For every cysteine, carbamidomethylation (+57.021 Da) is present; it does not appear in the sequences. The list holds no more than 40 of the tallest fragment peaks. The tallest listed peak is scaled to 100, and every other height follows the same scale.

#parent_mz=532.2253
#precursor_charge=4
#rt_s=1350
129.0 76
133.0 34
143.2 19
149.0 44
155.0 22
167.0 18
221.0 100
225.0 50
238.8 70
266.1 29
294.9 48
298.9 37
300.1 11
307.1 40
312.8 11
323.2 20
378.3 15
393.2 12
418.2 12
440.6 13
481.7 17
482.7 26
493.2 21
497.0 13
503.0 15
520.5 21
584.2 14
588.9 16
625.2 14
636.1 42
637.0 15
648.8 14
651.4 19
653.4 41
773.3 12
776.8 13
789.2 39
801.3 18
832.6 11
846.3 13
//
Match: HKGILCSGHGECHCGECK
Confidence in the match: 99%
Modified residues: only the fixed ones
Formula: C83H132N30O28S4
Theoretical neutral mass: 2124.8710 Da
Share of listed intensity explained: 30%
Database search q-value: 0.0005
Organism: Danio rerio
Observed mass: 2124.872 Da
Ions assigned: y1-H2O = 129.0; b2 = 266.1; y2 = 307.1; b3 = 323.2; y3-H2O or b4-H2O = 418.2; y4 = 493.2; b11²⁺ = 588.9; y5 = 653.4; y6-NH3 = 773.3; y13²⁺ = 789.2; y14²⁺ or b15²⁺ = 846.3

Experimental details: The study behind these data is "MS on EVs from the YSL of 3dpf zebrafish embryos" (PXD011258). Material from Danio rerio was analysed. Peptides were generated by digestion with trypsin. Note that the data were acquired on LTQ Orbitrap with HCD fragmentation. Fragment masses are of low resolution, good to about 0.5 m/z.